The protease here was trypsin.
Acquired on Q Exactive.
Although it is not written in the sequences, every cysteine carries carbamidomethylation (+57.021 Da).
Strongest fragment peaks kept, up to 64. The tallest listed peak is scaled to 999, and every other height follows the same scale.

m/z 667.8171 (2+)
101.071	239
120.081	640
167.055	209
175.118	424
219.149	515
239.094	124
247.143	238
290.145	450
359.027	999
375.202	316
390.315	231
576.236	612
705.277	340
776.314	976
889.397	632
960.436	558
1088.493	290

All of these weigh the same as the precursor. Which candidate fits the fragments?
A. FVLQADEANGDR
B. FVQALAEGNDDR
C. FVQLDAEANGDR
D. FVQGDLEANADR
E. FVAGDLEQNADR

B
How many b and y ions does each candidate match? 5 for A, 10 for B, 6 for C, 6 for D and 6 for E.

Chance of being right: 99%
Fragment annotation:
* 101.071 = Imm-Q
* 120.081 = Imm-F
* 175.118 = y1
* 219.149 = a2
* 247.143 = b2
* 290.145 = y2
* 375.202 = b3
* 576.236 = y5
* 705.277 = y6
* 776.314 = y7
* 889.397 = y8
* 960.436 = y9
* 1088.493 = y10